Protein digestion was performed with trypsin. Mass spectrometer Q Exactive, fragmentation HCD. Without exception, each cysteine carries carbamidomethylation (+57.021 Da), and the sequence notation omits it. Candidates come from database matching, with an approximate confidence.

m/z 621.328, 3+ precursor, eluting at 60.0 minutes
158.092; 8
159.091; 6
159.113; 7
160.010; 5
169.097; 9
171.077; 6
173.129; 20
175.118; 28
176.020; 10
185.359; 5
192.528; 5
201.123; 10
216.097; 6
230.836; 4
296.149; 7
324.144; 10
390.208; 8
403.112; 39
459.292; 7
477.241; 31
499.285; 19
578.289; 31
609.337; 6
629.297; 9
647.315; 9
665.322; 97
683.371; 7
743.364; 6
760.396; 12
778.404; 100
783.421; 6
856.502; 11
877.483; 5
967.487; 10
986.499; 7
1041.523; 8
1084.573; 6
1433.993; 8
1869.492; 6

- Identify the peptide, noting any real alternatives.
  KTTPAPSTNSVLSTSTNR 99%

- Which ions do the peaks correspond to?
  y(7) 778.404, y(6) 665.322, y(5) 578.289, y(4) 477.241, y(1) 175.118, int(LS-CO) 173.129, b(5) 499.285, y(7)-H2O 760.396, b(10)-H2O 967.487, int(LS) 201.123, int(PA) 169.097, y(6)-H2O 647.315, y(3) 390.208, y(1)-NH3 158.092, b(7) 683.371, int(TN) 216.097